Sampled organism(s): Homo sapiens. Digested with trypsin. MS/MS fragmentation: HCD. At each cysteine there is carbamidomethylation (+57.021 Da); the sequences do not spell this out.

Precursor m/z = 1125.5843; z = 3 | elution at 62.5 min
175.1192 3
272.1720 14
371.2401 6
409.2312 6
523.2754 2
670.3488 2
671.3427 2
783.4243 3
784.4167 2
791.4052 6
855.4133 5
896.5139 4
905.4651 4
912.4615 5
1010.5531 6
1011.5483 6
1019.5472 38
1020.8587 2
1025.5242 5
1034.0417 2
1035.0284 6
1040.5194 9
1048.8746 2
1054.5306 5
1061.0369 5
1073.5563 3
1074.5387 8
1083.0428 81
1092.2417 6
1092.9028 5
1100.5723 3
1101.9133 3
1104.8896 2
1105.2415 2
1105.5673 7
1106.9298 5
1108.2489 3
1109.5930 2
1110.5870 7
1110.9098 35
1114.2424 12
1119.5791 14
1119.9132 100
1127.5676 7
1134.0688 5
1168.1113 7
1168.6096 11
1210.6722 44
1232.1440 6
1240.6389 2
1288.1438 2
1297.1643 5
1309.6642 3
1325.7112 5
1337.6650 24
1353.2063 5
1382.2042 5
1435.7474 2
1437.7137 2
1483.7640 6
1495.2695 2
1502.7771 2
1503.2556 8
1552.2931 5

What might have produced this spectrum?
TLRNQGNQGAPAESREVLQDTVNLLFNHPR
ID confidence: 0.98

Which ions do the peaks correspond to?
175.12 (y(1)); 272.17 (y(2)); 409.23 (y(3)); 523.28 (y(4)); 670.35 (y(5)); 783.42 (y(6)); 896.51 (y(7)); 1010.55 (y(8)); 1210.67 (y(10)); 1325.71 (y(11)); 1019.55 (y(17) 2+); 1119.58 (y(19) 2+); 1168.11 (y(20) 2+); 1232.14 (y(22) 2+); 1502.78 (y(27) 2+); 371.24 (b(3)); 784.42 (b(7)); 912.46 (b(8)); 1040.52 (b(10)); 1337.67 (b(13)); 855.41 (b(16) 2+); 1025.52 (b(19) 2+); 1083.04 (b(20) 2+); 1353.21 (b(25) 2+); 1483.76 (b(27) 2+); 1552.29 (b(28) 2+); 1435.75 (y(12)-H2O); 1110.59 (y(19)-H2O 2+); 1074.54 (b(20)-NH3 2+); 1288.14 (b(24)-NH3 2+); 1309.66 (a(13)); 1119.91 (precursor-NH3 3+); 1011.55 (y(8) M+1); 1168.61 (y(20) 2+ M+1)

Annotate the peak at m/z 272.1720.
The ion y(2) accounts for m/z 272.1720: the last 2 residues (PR), charge 1+.

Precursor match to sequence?
Theoretical m/z = 1125.5819, thus error = +2.1 ppm.

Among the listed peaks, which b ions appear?
b3, b7, b8, b10, b13, b16, b19, b20, b25, b27 and b28.

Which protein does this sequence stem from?
Protocadherin-12 (PCDH12, Q9NPG4), residues 825 to 854.